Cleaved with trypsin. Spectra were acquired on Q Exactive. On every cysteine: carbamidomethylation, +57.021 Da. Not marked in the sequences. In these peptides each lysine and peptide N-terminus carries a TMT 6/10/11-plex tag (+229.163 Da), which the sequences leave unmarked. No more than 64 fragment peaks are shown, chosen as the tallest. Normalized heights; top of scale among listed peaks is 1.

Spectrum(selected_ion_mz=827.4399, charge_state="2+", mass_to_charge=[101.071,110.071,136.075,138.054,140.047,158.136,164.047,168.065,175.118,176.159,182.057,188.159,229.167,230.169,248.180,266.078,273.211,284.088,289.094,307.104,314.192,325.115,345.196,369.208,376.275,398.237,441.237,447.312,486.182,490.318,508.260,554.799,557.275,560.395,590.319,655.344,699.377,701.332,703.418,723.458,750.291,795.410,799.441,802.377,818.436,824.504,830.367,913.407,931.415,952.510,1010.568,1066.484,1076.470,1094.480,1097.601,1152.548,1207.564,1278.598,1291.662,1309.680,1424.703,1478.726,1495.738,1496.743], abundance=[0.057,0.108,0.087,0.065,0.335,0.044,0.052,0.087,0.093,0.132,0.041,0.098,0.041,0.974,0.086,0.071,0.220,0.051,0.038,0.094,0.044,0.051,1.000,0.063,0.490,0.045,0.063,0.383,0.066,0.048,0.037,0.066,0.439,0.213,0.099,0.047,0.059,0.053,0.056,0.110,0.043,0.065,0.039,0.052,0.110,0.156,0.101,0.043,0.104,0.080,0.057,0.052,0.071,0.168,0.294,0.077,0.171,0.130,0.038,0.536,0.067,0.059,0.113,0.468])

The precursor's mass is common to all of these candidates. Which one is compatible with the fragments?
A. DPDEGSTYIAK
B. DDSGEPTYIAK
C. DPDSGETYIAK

Candidate C: DPDSGETYIAK. Number of matched b and y ions: 15 for A, 13 for B and 17 for C.

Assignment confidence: very high
Assigned peaks: imm. Y (136.075); intact tag (230.169); b1 (345.196); y1 (376.275); y2 (447.312); int(PDSGE) (486.182); b3 (557.275); y3 (560.395); y10^2+ (655.344); b5 (701.332); y4 (723.458); a6 (802.377); precursor-18^2+ (818.436); y5 (824.504); b6 (830.367); b7-18 (913.407); b7 (931.415); y7 (1010.568); a8 (1066.484); b8-18 (1076.470); b8 (1094.480); y8 (1097.601); b9 (1207.564); b10 (1278.598); y10-18 (1291.662); y10 (1309.680)